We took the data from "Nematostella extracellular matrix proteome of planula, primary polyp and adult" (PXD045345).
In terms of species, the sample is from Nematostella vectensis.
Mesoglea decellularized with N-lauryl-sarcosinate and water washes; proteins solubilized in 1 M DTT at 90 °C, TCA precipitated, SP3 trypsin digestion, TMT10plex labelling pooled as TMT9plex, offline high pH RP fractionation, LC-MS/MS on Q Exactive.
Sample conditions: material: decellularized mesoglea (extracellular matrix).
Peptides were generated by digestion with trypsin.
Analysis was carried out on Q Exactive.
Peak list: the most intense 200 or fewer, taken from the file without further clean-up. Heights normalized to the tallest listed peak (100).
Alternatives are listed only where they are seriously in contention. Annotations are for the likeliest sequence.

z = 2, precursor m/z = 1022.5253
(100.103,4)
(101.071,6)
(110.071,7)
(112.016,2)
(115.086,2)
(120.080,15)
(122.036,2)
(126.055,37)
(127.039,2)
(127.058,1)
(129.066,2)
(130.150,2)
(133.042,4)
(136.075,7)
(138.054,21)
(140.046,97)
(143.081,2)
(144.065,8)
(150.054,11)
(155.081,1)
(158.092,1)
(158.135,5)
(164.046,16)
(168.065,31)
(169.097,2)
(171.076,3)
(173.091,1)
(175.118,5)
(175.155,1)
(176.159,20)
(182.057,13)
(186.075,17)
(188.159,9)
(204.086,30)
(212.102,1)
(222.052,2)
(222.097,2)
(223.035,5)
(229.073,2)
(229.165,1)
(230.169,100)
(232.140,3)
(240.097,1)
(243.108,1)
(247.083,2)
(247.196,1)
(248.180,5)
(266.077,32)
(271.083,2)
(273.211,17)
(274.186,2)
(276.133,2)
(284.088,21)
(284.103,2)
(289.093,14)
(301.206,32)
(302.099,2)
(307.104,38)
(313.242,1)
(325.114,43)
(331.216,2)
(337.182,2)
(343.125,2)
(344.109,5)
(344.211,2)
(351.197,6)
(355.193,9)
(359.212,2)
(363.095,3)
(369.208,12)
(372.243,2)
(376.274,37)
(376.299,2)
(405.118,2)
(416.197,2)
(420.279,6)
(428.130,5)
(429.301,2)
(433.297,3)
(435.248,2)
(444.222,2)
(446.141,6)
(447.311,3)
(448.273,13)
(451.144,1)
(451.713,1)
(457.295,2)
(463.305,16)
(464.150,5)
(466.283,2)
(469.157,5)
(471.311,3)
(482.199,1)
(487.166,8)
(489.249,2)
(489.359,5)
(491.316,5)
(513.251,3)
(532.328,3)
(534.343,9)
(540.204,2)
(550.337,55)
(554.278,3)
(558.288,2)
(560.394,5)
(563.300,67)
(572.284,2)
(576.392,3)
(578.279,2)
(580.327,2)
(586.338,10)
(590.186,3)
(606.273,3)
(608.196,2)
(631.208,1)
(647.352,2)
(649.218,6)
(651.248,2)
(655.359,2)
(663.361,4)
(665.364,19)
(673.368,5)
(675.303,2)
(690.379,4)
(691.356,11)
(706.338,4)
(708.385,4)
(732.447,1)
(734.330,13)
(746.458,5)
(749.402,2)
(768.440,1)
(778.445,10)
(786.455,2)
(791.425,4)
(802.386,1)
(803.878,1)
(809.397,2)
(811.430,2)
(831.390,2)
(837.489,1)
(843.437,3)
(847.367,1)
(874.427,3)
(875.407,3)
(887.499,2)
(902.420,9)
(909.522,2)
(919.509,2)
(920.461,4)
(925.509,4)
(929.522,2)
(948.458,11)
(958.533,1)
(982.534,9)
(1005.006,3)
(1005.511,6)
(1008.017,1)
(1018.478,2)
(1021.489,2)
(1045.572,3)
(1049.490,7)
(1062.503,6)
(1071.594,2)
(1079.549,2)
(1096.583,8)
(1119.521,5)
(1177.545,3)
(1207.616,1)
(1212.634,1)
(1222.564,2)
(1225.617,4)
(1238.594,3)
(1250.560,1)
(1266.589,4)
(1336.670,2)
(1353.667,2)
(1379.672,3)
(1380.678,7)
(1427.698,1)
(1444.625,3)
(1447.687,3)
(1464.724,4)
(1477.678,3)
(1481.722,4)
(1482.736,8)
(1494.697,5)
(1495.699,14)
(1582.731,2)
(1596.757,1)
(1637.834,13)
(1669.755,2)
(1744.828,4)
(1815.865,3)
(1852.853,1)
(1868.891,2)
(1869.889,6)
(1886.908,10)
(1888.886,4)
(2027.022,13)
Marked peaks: y1 at 376.274, y2 at 463.305, y3 at 550.337, y4 at 665.364, y5 at 778.445, y6 at 925.509, y7 at 982.534, y8 at 1096.583, y9 at 1225.617, y10 at 1353.667, y12 at 1596.757, b1 at 301.206, b2 at 448.273, b3 at 563.300, b4 at 691.356, b6 at 948.458, b7 at 1062.503, b8 at 1119.521, b9 at 1266.589, b10 at 1379.672, b11 at 1494.697, y3-H2O at 532.328, y4-H2O at 647.352, y8-NH3 at 1079.549, y9-H2O at 1207.616, b5-NH3 at 802.386, b11-NH3 at 1477.678, a1 at 273.211, a2 at 420.279, a4 at 663.361, a6 at 920.461, a9 at 1238.594, immonium Q at 101.071, immonium F at 120.080, tag ion at 230.169
Assignment: [+229.1629]-AFDQQENGFIDSSK[+229.1629] [0.99]
Mods: a TMT 6/10/11-plex tag on the N-terminus and a TMT 6/10/11-plex tag on K14
Formula: C84[13C]8H140N20[15N]2O30
Monoisotopic mass: 2043.0315 Da
Mass error: +2.2 ppm
Share of listed intensity explained: 34%
Backbone bonds with an ion: 13 of 13
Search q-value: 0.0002
Taxon: Nematostella vectensis
Order taken from the database: none